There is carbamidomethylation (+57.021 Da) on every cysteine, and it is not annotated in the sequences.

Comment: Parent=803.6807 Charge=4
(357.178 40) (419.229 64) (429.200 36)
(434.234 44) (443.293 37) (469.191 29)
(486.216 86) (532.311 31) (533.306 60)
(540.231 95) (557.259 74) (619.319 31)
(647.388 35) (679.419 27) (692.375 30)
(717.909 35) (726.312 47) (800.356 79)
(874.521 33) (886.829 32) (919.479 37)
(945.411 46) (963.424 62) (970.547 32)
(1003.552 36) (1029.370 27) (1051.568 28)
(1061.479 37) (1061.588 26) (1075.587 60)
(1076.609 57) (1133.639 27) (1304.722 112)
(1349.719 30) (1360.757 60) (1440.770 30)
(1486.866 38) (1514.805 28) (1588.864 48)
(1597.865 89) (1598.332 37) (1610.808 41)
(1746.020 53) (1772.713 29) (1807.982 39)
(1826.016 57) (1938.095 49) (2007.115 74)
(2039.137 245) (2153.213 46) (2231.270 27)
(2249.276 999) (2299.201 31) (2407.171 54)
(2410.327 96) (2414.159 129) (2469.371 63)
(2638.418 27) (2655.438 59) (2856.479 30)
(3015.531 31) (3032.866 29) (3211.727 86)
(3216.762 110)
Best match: QDLEAWGYPITLQVYHGLLSFTVHAKPK
Assignment confidence: probable
Could also be: none
PTMs: none | Elemental formula: C152H227N37O40 | Share of listed intensity explained: 56% | Bonds covered: 13 of 27 | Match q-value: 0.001 | Taxon: Mus musculus | Observed mass: 3210.694 Da | Order taken from the database: Q1-L3, L12-V14, H16-T22, V23-H24, A25-K28
Explained peaks:
357.178 b3
429.200 internal DLEA
443.293 y4
469.191 b4-NH3
486.216 b4
533.306 y14(3+)
540.231 b5-NH3
557.259 b5
679.419 y6
717.909 y13(2+)
726.312 b6-NH3
800.356 b7
945.411 b8-H2O
963.424 b8
1076.609 y19(2+)
1597.865 y14
1807.982 y16-NH3
1938.095 y17
2039.137 y18
2231.270 y20-H2O
2249.276 y20
2469.371 y22
2638.418 y23-NH3
2655.438 y23

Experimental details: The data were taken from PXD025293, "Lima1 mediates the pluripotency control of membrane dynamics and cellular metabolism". Taxonomy: Mus musculus. The sample: treatment: proximity-dependent biotinylation of Lima1 interactors; extract: anti-biotin antibody enrichment of biotinylated peptides. Protease: trypsin. For these measurements the instrument was timsTOF Pro. These are deconvoluted peaks, so an ion of higher charge, the precursor included, can appear at its 1+ m/z.